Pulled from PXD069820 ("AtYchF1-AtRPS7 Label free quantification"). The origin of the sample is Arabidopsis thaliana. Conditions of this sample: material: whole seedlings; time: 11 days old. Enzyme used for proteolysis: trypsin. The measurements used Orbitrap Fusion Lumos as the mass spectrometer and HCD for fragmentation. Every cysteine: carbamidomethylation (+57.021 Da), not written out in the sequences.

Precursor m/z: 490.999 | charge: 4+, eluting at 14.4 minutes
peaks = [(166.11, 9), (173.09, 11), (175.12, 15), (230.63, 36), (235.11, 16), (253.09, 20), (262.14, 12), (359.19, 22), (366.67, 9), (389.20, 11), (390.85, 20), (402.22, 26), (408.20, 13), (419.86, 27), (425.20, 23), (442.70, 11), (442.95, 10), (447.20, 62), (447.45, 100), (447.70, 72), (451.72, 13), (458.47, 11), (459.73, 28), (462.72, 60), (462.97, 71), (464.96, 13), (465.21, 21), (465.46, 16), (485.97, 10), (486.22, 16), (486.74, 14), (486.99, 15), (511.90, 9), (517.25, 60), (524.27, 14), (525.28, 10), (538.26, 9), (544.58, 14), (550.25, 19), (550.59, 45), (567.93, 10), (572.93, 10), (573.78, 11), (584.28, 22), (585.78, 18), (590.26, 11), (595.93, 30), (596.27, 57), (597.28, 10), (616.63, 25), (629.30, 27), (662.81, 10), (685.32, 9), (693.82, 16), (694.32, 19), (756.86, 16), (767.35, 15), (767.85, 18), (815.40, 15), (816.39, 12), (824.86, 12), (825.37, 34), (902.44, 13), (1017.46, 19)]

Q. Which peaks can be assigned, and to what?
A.
262.14 → y2+ +DK
425.20 → y3+ +Y
524.27 → y4+ +V
815.40 → y7+ +PGH
408.20 → y7++
902.44 → y8+ +S
451.72 → y8++
1017.46 → y9+ +D
756.86 → y14++
550.59 → y15+++ +H
584.28 → y16+++ +T
616.63 → y17+++ +P
462.72 → y17++++
573.78 → b11++
816.39 → y15-H2O++
486.74 → p-NH3++++
462.97 → y17++++ M+1
486.99 → p-NH3++++ M+1

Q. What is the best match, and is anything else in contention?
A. IPTHTGTHVDSPGHVYDK
Match confidence: 90%